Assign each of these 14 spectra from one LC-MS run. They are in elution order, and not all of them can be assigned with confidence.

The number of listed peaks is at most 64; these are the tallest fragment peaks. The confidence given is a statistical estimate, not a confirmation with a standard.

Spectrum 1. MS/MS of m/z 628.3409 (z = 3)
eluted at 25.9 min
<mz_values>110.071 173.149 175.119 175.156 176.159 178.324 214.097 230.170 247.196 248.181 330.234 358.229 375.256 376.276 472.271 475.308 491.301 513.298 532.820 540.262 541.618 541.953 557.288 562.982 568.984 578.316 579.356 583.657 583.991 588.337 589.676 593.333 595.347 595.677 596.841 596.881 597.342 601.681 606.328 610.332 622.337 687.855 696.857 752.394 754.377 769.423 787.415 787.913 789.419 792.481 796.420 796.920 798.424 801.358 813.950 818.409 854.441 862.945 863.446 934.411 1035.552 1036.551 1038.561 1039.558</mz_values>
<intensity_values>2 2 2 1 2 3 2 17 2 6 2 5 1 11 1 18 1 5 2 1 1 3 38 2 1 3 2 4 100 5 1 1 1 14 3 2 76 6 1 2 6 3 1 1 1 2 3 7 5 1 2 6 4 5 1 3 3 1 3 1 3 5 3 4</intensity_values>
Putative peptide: [+229.1629]-QNW[+31.9898]EDTK[+229.1629]DK[+229.1629] - fairly confident, 85%
Mass error: -1.7 ppm
Ions assigned: [(597.342, "y6^2"), (475.308, "y4^2"), (230.170, "cleaved tag"), (376.276, "y1"), (622.337, "precursor-18^3"), (358.229, "b1"), (588.337, "y6-18^2"), (687.855, "b7-18^2"), (532.820, "y5^2"), (330.234, "a1"), (696.857, "b7^2"), (472.271, "b2"), (491.301, "y2"), (754.377, "b8^2"), (934.411, "b5")]

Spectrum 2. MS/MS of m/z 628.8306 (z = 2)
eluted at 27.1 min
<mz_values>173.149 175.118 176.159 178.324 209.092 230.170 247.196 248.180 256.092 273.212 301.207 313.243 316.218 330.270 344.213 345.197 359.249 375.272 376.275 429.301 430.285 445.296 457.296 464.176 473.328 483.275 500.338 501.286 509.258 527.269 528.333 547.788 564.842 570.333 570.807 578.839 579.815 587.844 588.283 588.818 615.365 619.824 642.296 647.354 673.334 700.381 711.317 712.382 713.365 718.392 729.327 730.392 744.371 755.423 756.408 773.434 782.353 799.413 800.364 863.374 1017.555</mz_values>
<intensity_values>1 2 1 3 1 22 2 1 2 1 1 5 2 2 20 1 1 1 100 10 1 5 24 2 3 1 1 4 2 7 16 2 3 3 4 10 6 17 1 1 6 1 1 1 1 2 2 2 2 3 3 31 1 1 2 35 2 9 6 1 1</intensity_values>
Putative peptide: [+229.1629]-NIASDC[+47.9847]K[+229.1629] - fairly confident, 90%
Mass error: -1.4 ppm
Ions assigned: [(376.275, "y1"), (730.392, "b5"), (457.296, "b2"), (230.170, "cleaved tag"), (344.213, "b1"), (528.333, "b3"), (429.301, "a2"), (527.269, "y2"), (615.365, "b4"), (800.364, "y5"), (729.327, "y4"), (316.218, "a1"), (712.382, "b5-18"), (713.365, "b5-17"), (782.353, "y5-18"), (711.317, "y4-18"), (509.258, "y2-18"), (619.824, "precursor-18^2"), (359.249, "y1-17"), (500.338, "a3"), (642.296, "y3"), (863.374, "b6-18")]

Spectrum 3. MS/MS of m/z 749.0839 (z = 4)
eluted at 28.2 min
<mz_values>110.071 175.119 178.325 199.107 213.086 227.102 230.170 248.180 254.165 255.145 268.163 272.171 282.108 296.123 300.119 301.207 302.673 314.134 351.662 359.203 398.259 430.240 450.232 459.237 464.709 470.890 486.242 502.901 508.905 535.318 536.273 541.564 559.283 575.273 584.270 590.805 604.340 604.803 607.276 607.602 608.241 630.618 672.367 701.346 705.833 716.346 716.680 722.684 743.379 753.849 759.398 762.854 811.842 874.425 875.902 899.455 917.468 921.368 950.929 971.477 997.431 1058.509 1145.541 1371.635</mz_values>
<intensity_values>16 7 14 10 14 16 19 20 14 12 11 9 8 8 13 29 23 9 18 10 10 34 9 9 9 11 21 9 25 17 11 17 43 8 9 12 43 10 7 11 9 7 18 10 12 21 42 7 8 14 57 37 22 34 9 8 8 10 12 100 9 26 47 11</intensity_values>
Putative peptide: [+229.1629]-APHS[+79.9663]PESPGHSDNPQ[+0.9840]SSPDSLEASPR - leaning, 80% / [+229.1629]-APHS[+79.9663]PESPGHSDNPQSSPDSLEASPR isolated at M+1 - doubtful, 10%
Either deamidation, or the instrument picked a heavier isotope.
Ions assigned (top candidate): [(971.477, "y9"), (759.398, "y7"), (1145.541, "y11"), (604.340, "b4-98"), (559.283, "y5"), (762.854, "b13-98^2"), (430.240, "y4"), (874.425, "y8"), (301.207, "b1"), (1058.509, "y10"), (302.673, "b4-98^2"), (811.842, "b13^2"), (486.242, "y9^2"), (230.170, "cleaved tag"), (672.367, "y6"), (351.662, "b4^2"), (541.564, "b13^3"), (535.318, "b3"), (227.102, "internal-PE"), (110.071, "H immonium"), (213.086, "internal-PD"), (300.119, "internal-SPD"), (255.145, "y2-17"), (705.833, "b12-98^2"), (536.273, "b9-98^2"), (1371.635, "y13"), (268.163, "b3^2"), (398.259, "b2"), (604.803, "b10-98^2"), (199.107, "internal-PE-28"), (359.203, "y3"), (272.171, "y2"), (608.241, "internal-PGHSDN"), (459.237, "b7-98^2"), (314.134, "internal-PES"), (997.431, "b7-18"), (464.709, "b6^2"), (875.902, "b15-98^2"), (282.108, "internal-SPD-18"), (917.468, "b7-98"), (296.123, "internal-PES-18"), (175.119, "y1")]

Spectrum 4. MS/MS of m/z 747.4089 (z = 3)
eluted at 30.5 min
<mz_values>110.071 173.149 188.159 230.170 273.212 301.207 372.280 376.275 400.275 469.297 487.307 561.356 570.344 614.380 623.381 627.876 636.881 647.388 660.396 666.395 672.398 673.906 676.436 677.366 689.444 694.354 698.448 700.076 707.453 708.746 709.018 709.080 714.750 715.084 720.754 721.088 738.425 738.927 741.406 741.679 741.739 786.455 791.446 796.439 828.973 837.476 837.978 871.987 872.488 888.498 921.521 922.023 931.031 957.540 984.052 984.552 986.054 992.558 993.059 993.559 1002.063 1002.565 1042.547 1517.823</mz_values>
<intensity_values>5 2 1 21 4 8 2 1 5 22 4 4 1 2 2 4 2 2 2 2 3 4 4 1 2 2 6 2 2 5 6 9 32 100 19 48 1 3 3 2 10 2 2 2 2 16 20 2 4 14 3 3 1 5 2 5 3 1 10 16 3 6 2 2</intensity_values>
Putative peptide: [+229.1629]-AVS[+79.9663]PTETK[+229.1629]PTEK[+229.1629]GQ - fairly confident, 95% / [+229.1629]-AVSPT[+79.9663]ETK[+229.1629]PTEK[+229.1629]GQ - doubtful, 5%
The site of the modification is ambiguous.
Mass error: -0.9 ppm
Ions assigned (top candidate): [(714.750, "precursor-98^3"), (469.297, "b3-98"), (230.170, "cleaved tag"), (837.978, "y11^2 13C"), (837.476, "y11^2"), (888.498, "y6"), (741.739, "precursor-17^3"), (301.207, "b1"), (400.275, "b2"), (673.906, "y8^2"), (627.876, "b8-98^2"), (561.356, "y3"), (273.212, "a1"), (872.488, "y12-98^2 13C"), (922.023, "y13-98^2 13C"), (741.406, "precursor-18^3"), (921.521, "y13-98^2"), (738.927, "y9^2 13C"), (623.381, "y7^2"), (871.987, "y12-98^2"), (786.455, "internal-PTETK[+229.1629]"), (372.280, "a2"), (796.439, "b6-98"), (614.380, "y7-18^2"), (791.446, "y5"), (738.425, "y9^2")]

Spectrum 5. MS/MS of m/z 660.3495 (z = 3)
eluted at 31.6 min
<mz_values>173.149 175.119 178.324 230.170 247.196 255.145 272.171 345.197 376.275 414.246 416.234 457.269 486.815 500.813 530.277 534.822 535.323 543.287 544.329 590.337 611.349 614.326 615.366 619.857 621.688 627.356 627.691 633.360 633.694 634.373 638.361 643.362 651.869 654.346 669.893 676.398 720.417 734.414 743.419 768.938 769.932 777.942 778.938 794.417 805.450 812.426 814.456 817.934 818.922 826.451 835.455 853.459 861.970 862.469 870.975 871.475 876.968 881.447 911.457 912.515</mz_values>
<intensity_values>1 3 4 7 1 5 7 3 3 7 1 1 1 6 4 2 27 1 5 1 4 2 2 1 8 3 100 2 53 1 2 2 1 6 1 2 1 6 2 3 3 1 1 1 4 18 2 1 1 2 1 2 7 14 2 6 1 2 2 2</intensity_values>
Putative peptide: [+229.1629]-DANIK[+229.1629]SPT[+79.9663]AQ[+0.9840]AAPR - fairly confident, 90%
Mass error: -1.2 ppm
Ions assigned: [(627.691, "precursor-98^3"), (535.323, "b6-18^2"), (230.170, "cleaved tag"), (272.171, "y2"), (414.246, "y4"), (734.414, "b10-98^2"), (500.813, "b5^2"), (654.346, "precursor-18^3"), (255.145, "y2-17"), (544.329, "b6^2"), (805.450, "b12-98^2"), (530.277, "b3"), (345.197, "b1"), (175.119, "y1"), (768.938, "y13-98^2"), (769.932, "b11-98^2"), (881.447, "y9-98"), (614.326, "y6"), (676.398, "y11-98^2"), (615.366, "a4"), (643.362, "b4"), (416.234, "b2"), (669.893, "b9-98^2"), (543.287, "y5"), (634.373, "b8-98^2"), (817.934, "y13^2"), (818.922, "b11^2"), (794.417, "y8-98"), (619.857, "y10-98^2")]

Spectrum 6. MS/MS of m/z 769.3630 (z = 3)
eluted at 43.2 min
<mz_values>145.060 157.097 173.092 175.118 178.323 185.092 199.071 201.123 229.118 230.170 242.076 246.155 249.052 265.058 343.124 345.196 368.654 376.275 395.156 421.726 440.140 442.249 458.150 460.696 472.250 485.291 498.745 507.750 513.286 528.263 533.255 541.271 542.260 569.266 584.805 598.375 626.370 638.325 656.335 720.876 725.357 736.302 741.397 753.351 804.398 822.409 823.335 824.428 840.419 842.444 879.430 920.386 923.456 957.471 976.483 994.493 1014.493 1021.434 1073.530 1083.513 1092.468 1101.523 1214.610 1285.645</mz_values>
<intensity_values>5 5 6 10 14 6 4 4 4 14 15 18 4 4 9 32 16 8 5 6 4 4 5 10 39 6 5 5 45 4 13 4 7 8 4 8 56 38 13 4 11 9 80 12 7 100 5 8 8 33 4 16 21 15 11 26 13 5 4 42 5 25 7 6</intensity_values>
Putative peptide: [+229.1629]-DPALDTN[+0.9840]GSLATPSPS[+79.9663]PEAR - fairly confident, 90%
Mass error: -0.3 ppm
Ions assigned: [(822.409, "y8-98"), (741.397, "b5"), (626.370, "b4"), (513.286, "b3"), (1083.513, "b9-18"), (472.250, "y4"), (638.325, "y6-98"), (842.444, "b6"), (345.196, "b1"), (994.493, "y10-98"), (1101.523, "b9"), (923.456, "y9-98"), (246.155, "y2"), (920.386, "y8"), (368.654, "y6^2"), (957.471, "b7"), (230.170, "cleaved tag"), (1014.493, "b8"), (725.357, "y7-98"), (175.118, "y1"), (460.696, "y8^2"), (736.302, "y6"), (598.375, "a4"), (824.428, "b6-18"), (1214.610, "b10"), (173.092, "internal-AT"), (1285.645, "b11"), (185.092, "internal-PS"), (485.291, "a3"), (1021.434, "y9"), (145.060, "internal-GS"), (1092.468, "y10"), (823.335, "y7"), (157.097, "internal-PS-28"), (265.058, "internal-PS[+79.9663]"), (229.118, "internal-LD"), (541.271, "y5-98"), (442.249, "b2"), (201.123, "internal-SL"), (1073.530, "a9")]

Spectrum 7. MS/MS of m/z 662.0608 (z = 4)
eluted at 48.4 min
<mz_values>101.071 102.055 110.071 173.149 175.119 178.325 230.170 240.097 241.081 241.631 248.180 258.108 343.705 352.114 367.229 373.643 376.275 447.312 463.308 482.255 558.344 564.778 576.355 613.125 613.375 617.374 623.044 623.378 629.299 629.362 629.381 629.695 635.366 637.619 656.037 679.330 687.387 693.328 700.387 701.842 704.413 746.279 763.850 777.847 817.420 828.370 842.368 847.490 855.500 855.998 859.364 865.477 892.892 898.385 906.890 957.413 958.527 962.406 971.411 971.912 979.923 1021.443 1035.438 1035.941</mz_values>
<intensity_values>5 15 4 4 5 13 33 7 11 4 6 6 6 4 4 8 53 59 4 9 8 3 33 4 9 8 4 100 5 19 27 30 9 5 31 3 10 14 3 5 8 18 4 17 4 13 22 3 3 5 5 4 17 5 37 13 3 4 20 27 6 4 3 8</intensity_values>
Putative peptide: [+229.1629]-HDC[+45.9877]DLLREQYEEEMEAK[+229.1629] isolated at M+3 - leaning, 80% / [+229.1629]-HDC[+45.9877]DLLREQ[+0.9840]YEEEMEAK[+229.1629] isolated at M+2 - doubtful, 20%
Either deamidation, or the instrument picked a heavier isotope.
Ions assigned (top candidate): [(447.312, "y2"), (376.275, "y1"), (576.355, "y3"), (230.170, "cleaved tag"), (746.279, "b4"), (102.055, "E immonium"), (693.328, "b9^2"), (482.255, "b2"), (373.643, "b4^2"), (558.344, "y3-18"), (859.364, "b5"), (629.299, "b8^2"), (101.071, "Q immonium"), (110.071, "H immonium"), (241.631, "b2^2"), (367.229, "b1"), (564.778, "b7^2")]

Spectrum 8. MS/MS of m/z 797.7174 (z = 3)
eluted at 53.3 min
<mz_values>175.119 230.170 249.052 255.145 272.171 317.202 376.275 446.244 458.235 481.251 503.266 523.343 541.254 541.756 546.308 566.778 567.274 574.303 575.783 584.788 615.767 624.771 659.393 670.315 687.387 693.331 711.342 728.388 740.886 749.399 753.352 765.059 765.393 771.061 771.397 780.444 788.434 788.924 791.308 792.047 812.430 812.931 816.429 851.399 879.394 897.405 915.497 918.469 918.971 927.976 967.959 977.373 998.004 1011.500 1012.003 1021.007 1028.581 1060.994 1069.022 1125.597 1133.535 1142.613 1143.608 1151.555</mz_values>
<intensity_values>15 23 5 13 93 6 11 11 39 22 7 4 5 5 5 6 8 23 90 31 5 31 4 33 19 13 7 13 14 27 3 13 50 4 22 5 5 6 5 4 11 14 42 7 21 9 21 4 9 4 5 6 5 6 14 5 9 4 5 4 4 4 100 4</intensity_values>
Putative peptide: [+229.1629]-SEGALQ[+0.9840]VLDPGS[+79.9663]RTPDGEPR - fairly confident, 90%
Mass error: -0.6 ppm
Ions assigned: [(1143.608, "b9"), (272.171, "y2"), (575.783, "y11-98^2"), (816.429, "b6"), (458.235, "y4"), (670.315, "y6"), (624.771, "y11^2"), (230.170, "cleaved tag"), (574.303, "b4"), (915.497, "b7"), (687.387, "b5"), (175.119, "y1"), (812.931, "b14-98^2 13C"), (255.145, "y2-17"), (765.059, "precursor-98^3"), (812.430, "b14-98^2"), (446.244, "b2"), (1028.581, "b8"), (503.266, "b3"), (317.202, "b1"), (1011.500, "b18-98^2"), (546.308, "a4"), (615.767, "y11-18^2"), (788.434, "a6"), (1125.597, "b9-18"), (918.469, "b16-98^2"), (659.393, "a5"), (792.047, "precursor-17^3"), (753.352, "y7-18")]

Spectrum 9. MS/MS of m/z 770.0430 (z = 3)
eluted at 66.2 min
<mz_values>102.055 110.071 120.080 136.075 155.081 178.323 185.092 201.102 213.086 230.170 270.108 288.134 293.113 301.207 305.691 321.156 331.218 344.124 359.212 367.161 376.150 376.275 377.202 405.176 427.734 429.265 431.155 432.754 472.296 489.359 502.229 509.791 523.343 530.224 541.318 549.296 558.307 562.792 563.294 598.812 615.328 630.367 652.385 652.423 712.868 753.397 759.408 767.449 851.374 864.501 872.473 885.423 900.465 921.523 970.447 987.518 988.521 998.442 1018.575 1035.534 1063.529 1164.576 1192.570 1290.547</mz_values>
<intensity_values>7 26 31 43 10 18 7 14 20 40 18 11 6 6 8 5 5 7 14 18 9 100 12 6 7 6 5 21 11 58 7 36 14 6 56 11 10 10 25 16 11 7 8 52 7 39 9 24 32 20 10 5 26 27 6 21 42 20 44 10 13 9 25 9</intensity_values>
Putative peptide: [+229.1629]-ELS[+79.9663]PDFYQ[+0.9840]PGPDYIK[+229.1629] - fairly confident, 90%
Mass error: -2.0 ppm
Ions assigned: [(376.275, "y1"), (489.359, "y2"), (541.318, "b3-98"), (652.423, "y3"), (1018.575, "y7"), (136.075, "Y immonium"), (230.170, "cleaved tag"), (753.397, "b5-98"), (509.791, "y7^2"), (851.374, "b5"), (120.080, "F immonium"), (921.523, "y6"), (900.465, "b6-98"), (1192.570, "b8-98"), (767.449, "y4"), (432.754, "y5^2"), (213.086, "internal-PD"), (998.442, "b6"), (864.501, "y5"), (367.161, "internal-PGPD"), (270.108, "internal-GPD"), (359.212, "b1"), (1063.529, "b7-98"), (472.296, "b2"), (155.081, "internal-PG"), (1290.547, "b8"), (376.150, "internal-PDY"), (102.055, "E immonium"), (185.092, "internal-PD-28"), (970.447, "a6"), (530.224, "internal-PGPDY"), (293.113, "internal-YQ[+0.9840]"), (331.218, "a1")]

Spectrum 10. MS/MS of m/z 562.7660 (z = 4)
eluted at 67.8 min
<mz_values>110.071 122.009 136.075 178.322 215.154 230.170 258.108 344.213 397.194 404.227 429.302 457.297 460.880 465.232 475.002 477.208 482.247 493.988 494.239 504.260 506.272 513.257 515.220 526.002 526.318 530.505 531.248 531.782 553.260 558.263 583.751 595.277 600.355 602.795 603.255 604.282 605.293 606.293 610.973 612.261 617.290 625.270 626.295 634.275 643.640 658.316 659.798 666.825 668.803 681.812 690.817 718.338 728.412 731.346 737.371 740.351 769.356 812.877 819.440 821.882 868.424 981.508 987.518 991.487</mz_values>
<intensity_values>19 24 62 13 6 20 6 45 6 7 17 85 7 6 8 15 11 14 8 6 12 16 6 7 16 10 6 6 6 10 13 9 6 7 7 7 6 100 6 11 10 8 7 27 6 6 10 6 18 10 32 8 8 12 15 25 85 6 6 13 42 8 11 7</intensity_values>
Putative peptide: [+229.1629]-NIC[+45.9877]YVITHGDAK[+229.1629]DQE plus a calcium ion in place of two protons (+37.947 Da), site not determined - fairly confident, 90%
Ions assigned: [(606.293, "b3"), (769.356, "b4"), (457.297, "b2"), (136.075, "Y immonium"), (344.213, "b1"), (868.424, "b5"), (690.817, "y10^2"), (634.275, "y9^2"), (740.351, "y11^2"), (230.170, "cleaved tag"), (110.071, "H immonium"), (429.302, "a2"), (821.882, "y12^2"), (583.751, "y8^2"), (731.346, "y11-18^2"), (681.812, "y10-18^2"), (558.263, "precursor-18^4"), (981.508, "b6"), (625.270, "y9-18^2"), (460.880, "y10^3"), (812.877, "y12-18^2"), (258.108, "y2-18"), (515.220, "y7^2"), (658.316, "b13^3")]

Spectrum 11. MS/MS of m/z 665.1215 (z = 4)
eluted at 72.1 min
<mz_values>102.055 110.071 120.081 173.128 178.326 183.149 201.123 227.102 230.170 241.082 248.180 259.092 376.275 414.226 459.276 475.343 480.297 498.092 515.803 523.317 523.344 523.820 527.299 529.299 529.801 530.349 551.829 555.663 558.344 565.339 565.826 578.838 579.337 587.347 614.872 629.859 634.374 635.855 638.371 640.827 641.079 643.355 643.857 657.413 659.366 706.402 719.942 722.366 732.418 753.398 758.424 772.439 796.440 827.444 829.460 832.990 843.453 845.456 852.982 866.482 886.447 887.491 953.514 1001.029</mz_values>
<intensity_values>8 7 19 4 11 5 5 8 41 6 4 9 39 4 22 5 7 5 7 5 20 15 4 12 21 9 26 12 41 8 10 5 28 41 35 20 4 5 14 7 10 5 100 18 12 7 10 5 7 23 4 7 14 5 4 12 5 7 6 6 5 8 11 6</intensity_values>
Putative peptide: [+229.1629]-GTAVVN[+0.9840]GEFK[+229.1629]ELSLDDFK[+229.1629] - confident, 99%
Mass error: +0.0 ppm
Ions assigned: [(558.344, "b4"), (230.170, "cleaved tag"), (376.275, "y1"), (753.398, "y4"), (459.276, "b3"), (523.344, "y2"), (120.081, "F immonium"), (657.413, "b5"), (796.440, "b11^2"), (638.371, "y3"), (953.514, "y6"), (530.349, "a4"), (887.491, "b13-18^2"), (102.055, "E immonium"), (772.439, "b6"), (852.982, "b12^2"), (1001.029, "y13^2"), (866.482, "y5"), (829.460, "b7"), (634.374, "internal-EFK[+229.1629]")]

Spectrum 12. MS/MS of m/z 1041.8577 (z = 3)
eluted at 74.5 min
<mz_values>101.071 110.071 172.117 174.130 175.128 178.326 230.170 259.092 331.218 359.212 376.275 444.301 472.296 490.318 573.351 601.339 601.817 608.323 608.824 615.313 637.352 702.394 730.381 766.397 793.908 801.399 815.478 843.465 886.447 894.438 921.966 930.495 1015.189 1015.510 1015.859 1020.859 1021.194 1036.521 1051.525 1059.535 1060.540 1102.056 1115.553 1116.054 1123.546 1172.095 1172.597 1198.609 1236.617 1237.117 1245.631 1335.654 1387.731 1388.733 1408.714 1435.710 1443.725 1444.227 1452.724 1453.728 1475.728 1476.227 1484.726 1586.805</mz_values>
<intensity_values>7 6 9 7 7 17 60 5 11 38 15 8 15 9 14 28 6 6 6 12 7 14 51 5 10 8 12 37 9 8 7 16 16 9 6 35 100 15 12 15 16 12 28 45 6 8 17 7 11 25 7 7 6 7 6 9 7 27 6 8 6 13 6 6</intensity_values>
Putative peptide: [+229.1629]-ELEEISERLEEASGATSAQIEMNK[+229.1629] isolated at M+1 - tentative, 45% / [+229.1629]-ELEEISERLEEASGATSAQ[+0.9840]IEMNK[+229.1629] - tentative, 40%
Either deamidation, or the instrument picked a heavier isotope.
Ions assigned (top candidate): [(230.170, "cleaved tag"), (730.381, "b4"), (359.212, "b1"), (843.465, "b5"), (601.339, "b3"), (930.495, "b6"), (1060.540, "b7 13C"), (1059.535, "b7"), (376.275, "y1"), (472.296, "b2"), (331.218, "a1"), (793.908, "b11^2"), (490.318, "y2"), (444.301, "a2"), (1198.609, "b8-17"), (101.071, "Q immonium"), (608.824, "b8^2 13C"), (608.323, "b8^2"), (1586.805, "b11")]

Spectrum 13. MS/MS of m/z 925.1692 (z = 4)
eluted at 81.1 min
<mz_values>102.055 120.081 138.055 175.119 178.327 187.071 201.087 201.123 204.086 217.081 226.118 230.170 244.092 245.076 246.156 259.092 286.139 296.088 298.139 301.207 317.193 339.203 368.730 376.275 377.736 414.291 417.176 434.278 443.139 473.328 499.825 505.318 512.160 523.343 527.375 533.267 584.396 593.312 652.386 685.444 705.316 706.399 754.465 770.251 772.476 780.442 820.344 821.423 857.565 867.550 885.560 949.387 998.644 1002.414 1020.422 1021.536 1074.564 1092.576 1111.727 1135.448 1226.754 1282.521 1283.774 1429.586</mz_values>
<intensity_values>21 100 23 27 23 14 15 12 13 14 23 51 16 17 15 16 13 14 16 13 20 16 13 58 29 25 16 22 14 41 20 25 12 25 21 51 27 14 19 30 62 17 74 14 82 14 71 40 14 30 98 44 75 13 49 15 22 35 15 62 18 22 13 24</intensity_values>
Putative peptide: [+229.1629]-ALLGTSLLLDGVES[+79.9663]ESDEEFFDAEDGDSQ[+0.9840]AAR isolated at M+1 - fairly confident, 90%
Ions assigned: [(120.081, "F immonium"), (885.560, "b7"), (772.476, "b6"), (998.644, "b8"), (754.465, "b6-18"), (820.344, "y8"), (1135.448, "y11"), (705.316, "y7"), (230.170, "cleaved tag"), (533.267, "y5"), (1020.422, "y10"), (949.387, "y9"), (685.444, "b5"), (867.550, "b7-18"), (584.396, "b4"), (175.119, "y1"), (414.291, "b2"), (1429.586, "y13"), (1282.521, "y12"), (102.055, "E immonium"), (527.375, "b3"), (317.193, "y3"), (1226.754, "b10"), (245.076, "internal-DE"), (259.092, "internal-EE"), (1111.727, "b9"), (246.156, "y2"), (201.087, "internal-AE"), (857.565, "a7"), (217.081, "internal-ES"), (187.071, "internal-DA"), (301.207, "b1"), (286.139, "internal-LDG"), (1283.774, "b11"), (1002.414, "y10-18"), (201.123, "internal-SL")]

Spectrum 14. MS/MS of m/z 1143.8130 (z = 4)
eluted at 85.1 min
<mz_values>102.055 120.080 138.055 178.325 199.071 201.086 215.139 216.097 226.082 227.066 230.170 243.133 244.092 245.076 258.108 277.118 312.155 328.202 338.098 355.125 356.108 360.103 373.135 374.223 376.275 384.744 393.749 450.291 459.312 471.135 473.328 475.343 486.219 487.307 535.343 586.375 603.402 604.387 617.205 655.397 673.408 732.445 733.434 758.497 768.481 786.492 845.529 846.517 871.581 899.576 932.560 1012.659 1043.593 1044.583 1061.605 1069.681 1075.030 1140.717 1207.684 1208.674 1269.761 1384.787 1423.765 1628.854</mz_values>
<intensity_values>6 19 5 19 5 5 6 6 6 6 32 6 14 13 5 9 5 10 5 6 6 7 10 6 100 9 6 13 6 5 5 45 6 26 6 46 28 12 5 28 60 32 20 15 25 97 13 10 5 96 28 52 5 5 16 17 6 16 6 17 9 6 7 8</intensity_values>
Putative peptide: [+229.1629]-SGLVSIIIGAEDEDFENELEANSEDQNSQFQ[+0.9840]SLEQVK[+229.1629] isolated at M+1 - fairly confident, 85%
Ions assigned: [(376.275, "y1"), (786.492, "b6"), (899.576, "b7"), (673.408, "b5"), (1012.659, "b8"), (586.375, "b4"), (475.343, "y2"), (732.445, "y4"), (230.170, "cleaved tag"), (655.397, "b5-18"), (932.560, "y6"), (603.402, "y3"), (487.307, "b3"), (768.481, "b6-18"), (120.080, "F immonium"), (1069.681, "b9"), (1208.674, "y8"), (1140.717, "b10"), (1061.605, "y7"), (758.497, "a6"), (244.092, "internal-EN"), (245.076, "internal-ED"), (845.529, "y5"), (373.135, "internal-ENE"), (277.118, "internal-FE"), (1269.761, "b11"), (1628.854, "b14"), (1423.765, "y10"), (360.103, "internal-DED"), (215.139, "internal-EL-28"), (226.082, "internal-EN-18"), (243.133, "internal-EL"), (374.223, "b2"), (227.066, "internal-ED-18"), (355.125, "internal-ENE-18"), (486.219, "internal-ENEL"), (1384.787, "b12"), (216.097, "internal-SQ"), (102.055, "E immonium"), (459.312, "a3"), (258.108, "internal-EQ"), (1043.593, "y7-18"), (201.086, "internal-AE"), (871.581, "a7"), (1044.583, "y7-17")]

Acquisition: Taxon: Mus musculus. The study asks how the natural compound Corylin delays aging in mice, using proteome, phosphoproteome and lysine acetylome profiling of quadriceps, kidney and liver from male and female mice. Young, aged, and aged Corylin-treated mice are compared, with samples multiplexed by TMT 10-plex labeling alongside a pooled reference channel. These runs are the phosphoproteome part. Sample conditions: strain: C57BL/6J; material: quadriceps muscle; extract: TiO2 phosphopeptide enrichment (acetyl-lysine flow-through); sex: female; mixed groups: young, aged, aged + Corylin, pooled reference. Protease: trypsin. Tandem mass spectra were obtained on Orbitrap Fusion Lumos.